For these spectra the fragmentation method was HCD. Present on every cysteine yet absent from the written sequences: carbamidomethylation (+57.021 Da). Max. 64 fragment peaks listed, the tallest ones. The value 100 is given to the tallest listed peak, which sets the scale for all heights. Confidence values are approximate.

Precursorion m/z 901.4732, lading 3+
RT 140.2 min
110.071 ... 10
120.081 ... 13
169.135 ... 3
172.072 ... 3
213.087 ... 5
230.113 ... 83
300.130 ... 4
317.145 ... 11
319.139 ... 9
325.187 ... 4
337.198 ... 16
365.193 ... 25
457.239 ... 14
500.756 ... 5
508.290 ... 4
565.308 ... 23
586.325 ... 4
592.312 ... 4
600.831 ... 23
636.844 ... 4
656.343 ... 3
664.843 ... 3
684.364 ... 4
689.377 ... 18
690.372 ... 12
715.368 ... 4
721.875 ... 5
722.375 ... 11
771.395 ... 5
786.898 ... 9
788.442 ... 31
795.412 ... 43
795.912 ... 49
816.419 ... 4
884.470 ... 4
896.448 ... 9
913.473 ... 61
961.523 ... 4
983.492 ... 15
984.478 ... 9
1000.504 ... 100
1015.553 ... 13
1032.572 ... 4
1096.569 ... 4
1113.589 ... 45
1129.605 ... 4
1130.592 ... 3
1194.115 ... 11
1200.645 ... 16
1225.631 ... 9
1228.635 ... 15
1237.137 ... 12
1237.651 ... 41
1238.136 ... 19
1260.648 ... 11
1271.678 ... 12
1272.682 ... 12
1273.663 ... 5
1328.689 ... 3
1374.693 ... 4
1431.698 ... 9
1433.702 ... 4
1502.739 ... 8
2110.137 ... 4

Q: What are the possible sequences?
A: VAGHPNIVINNAAGNFISPTERLSPN, probability 99%

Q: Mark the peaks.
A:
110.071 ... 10 immonium H
120.081 ... 13 immonium F
169.135 ... 3 ?
172.072 ... 3 internal GN
213.087 ... 5 y(2)-NH3
230.113 ... 83 y(2)
300.130 ... 4 internal NNA
317.145 ... 11 y(3)
319.139 ... 9 internal GNF
325.187 ... 4 internal PNI
337.198 ... 16 a(4)
365.193 ... 25 b(4)
457.239 ... 14 y(8)++
500.756 ... 5 y(9)++
508.290 ... 4 b(10)++
565.308 ... 23 b(11)++
586.325 ... 4 y(5)
592.312 ... 4 b(12)-NH3++
600.831 ... 23 b(12)++
636.844 ... 4 ?
656.343 ... 3 b(14)-NH3++
664.843 ... 3 ?
684.364 ... 4 internal PTERLS
689.377 ... 18 b(7)
690.372 ... 12 ?
715.368 ... 4 y(6)
721.875 ... 5 b(15)++
722.375 ... 11 ?
771.395 ... 5 ?
786.898 ... 9 b(16)-NH3++
788.442 ... 31 b(8)
795.412 ... 43 b(16)++
795.912 ... 49 b(16)++ isotope
816.419 ... 4 y(7)
884.470 ... 4 ?
896.448 ... 9 y(8)-NH3
913.473 ... 61 y(8)
961.523 ... 4 ?
983.492 ... 15 y(9)-NH3
984.478 ... 9 ?
1000.504 ... 100 y(9)
1015.553 ... 13 b(10)
1032.572 ... 4 ?
1096.569 ... 4 y(10)-NH3
1113.589 ... 45 y(10)
1129.605 ... 4 b(11)
1130.592 ... 3 ?
1194.115 ... 11 ?
1200.645 ... 16 b(12)
1225.631 ... 9 ?
1228.635 ... 15 b(24)-NH3++
1237.137 ... 12 b(24)++
1237.651 ... 41 ?
1238.136 ... 19 y(23)++
1260.648 ... 11 y(11)
1271.678 ... 12 b(13)
1272.682 ... 12 b(13) isotope
1273.663 ... 5 ?
1328.689 ... 3 b(14)
1374.693 ... 4 y(12)
1431.698 ... 9 y(13)
1433.702 ... 4 ?
1502.739 ... 8 y(14)
2110.137 ... 4 ?